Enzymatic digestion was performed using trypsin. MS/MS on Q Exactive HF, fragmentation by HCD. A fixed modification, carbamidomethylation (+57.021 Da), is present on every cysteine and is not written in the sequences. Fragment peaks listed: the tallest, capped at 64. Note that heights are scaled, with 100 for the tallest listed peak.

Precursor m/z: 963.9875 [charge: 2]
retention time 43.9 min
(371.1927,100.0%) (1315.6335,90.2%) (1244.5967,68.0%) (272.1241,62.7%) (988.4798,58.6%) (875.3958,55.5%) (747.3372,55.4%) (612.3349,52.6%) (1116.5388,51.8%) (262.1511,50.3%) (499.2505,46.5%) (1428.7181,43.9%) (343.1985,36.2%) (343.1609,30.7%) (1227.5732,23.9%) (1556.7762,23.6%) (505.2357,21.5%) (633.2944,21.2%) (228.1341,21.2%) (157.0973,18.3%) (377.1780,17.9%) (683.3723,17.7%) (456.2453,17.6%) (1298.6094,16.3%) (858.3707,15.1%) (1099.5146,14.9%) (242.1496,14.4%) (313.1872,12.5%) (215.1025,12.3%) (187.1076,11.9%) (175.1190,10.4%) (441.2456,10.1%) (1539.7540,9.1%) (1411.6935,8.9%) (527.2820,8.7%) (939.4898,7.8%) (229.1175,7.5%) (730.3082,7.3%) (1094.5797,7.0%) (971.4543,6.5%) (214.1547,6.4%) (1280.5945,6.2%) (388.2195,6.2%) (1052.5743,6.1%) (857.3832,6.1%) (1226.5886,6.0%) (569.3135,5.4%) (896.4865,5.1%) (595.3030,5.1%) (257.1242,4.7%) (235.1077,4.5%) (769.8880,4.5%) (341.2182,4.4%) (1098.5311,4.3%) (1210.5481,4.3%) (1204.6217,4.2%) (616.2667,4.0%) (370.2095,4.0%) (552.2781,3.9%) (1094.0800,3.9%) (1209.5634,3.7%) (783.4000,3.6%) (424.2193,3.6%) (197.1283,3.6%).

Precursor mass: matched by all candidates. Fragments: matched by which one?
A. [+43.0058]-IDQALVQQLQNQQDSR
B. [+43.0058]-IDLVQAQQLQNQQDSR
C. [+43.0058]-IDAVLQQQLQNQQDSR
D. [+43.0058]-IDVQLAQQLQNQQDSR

[+43.0058]-IDVQLAQQLQNQQDSR, option D. Ion matches (b and y): 15 for A, 17 for B, 16 for C and 21 for D.

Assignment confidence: 0.90
Fragment ions:
175.12 y1
262.15 y2
377.18 y3
505.24 y4
633.29 y5
747.34 y6
875.40 y7
988.48 y8
1116.54 y9
1244.60 y10
1315.63 y11
1428.72 y12
1556.78 y13
157.10 b1
272.12 b2
371.19 b3
499.25 b4
612.33 b5
683.37 b6
939.49 b8
1052.57 b9
616.27 y5-17
730.31 y6-17
857.38 y7-18
858.37 y7-17
971.45 y8-17
1098.53 y9-18
1099.51 y9-17
1226.59 y10-18
1227.57 y10-17
1298.61 y11-17
1411.69 y12-17
1539.75 y13-17
769.89 y13-18^2+
595.30 b5-17
343.20 a3
187.11 int. DV-28
214.15 int. QL-28
215.10 int. DV
228.13 int. VQ
242.15 int. QL
257.12 int. QQ
313.19 int. QLA
341.22 int. VQL
343.16 int. DVQ
370.21 int. QQL
441.25 int. QLAQ
456.25 int. DVQL